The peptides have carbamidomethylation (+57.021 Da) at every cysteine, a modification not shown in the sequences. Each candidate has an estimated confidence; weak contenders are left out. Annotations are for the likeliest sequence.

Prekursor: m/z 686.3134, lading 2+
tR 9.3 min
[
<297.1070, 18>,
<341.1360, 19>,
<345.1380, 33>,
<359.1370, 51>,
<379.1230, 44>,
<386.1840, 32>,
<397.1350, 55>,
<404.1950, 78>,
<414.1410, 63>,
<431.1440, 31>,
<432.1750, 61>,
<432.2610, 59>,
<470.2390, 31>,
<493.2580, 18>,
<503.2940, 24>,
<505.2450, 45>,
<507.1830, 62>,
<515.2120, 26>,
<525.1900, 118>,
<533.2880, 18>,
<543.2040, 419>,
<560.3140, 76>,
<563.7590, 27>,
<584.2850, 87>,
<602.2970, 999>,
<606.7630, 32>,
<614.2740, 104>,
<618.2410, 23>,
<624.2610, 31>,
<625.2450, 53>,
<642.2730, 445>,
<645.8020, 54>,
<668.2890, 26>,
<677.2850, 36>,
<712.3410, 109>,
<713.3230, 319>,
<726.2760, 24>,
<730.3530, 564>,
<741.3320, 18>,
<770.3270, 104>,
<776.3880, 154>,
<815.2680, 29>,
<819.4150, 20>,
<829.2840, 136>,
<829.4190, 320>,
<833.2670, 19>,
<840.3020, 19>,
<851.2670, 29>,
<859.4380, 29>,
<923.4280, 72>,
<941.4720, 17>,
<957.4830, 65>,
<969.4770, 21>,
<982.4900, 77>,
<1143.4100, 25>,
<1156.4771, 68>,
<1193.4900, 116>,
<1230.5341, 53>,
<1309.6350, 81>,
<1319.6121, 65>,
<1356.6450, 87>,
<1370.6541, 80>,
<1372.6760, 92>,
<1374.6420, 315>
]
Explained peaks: 404.1950: y3 +CPK | 505.2450: y4 +T | 602.2970: y5 +P | 730.3530: y6 +Q | 829.4190: y7 +V | 957.4830: y8 +Q | 543.2040: b5 | 642.2730: b6 +V | 770.3270: b7 +Q | 386.1840: y3-H2O | 584.2850: y5-H2O | 712.3410: y6-H2O | 713.3230: y6-NH3 | 470.2390: y8-H2O²⁺ | 397.1350: b4-H2O | 525.1900: b5-H2O | 624.2610: b6-H2O | 625.2450: b6-NH3 | 515.2120: a5 | 614.2740: a6 | 345.1380: int SEQ | 359.1370: int PTC | 432.1750: int SSEQ
Peptide: [-18.0106]-ESSEQVQPTCPK (prob. 75%)
Observed mass: 1370.612 Da

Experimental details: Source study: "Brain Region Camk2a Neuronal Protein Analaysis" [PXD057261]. Sample from Mus musculus. Camk2a+ excitatory neurons in mice were labelled in vivo with a cell-type-specific BONCAT tool (mutant PheRS expressed under Camk2a-Cre), brain regions were dissected, and labelled nascent proteins were enriched and analysed by LC-MS. These runs compare cortex from a BONCAT transgenic mouse with a wild-type background control to identify labelled neuronal proteins. Sample details: extract: BONCAT-labelled protein enrichment (DBCO beads). Digestion: trypsin. Spectra were acquired on timsTOF Pro.